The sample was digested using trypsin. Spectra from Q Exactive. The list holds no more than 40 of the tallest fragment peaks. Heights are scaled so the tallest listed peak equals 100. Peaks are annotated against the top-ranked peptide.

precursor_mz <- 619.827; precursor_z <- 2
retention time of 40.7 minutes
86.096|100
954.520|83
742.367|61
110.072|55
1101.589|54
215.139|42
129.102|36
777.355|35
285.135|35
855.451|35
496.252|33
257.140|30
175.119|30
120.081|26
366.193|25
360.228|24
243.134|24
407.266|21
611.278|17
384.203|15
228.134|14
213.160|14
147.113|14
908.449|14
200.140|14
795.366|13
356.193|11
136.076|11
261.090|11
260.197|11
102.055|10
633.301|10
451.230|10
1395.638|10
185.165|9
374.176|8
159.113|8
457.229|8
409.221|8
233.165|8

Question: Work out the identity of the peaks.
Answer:
| m/z | ion |
|---|---|
| 175.12 | y1 +R |
| 742.37 | y6 |
| 855.45 | y7 +L |
| 954.52 | y8 +V |
| 1101.59 | y9 +F |
| 285.14 | b2 +HF |
| 384.20 | b3 +V |
| 366.19 | b3-H2O |
| 257.14 | a2 |
| 185.17 | internal VL-CO |
| 213.16 | internal VL |
| 360.23 | internal FVL |
| 86.10 | imm L/I |
| 110.07 | imm H |
| 120.08 | imm F |

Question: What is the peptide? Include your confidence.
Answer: HFVLPMNPQR, near certain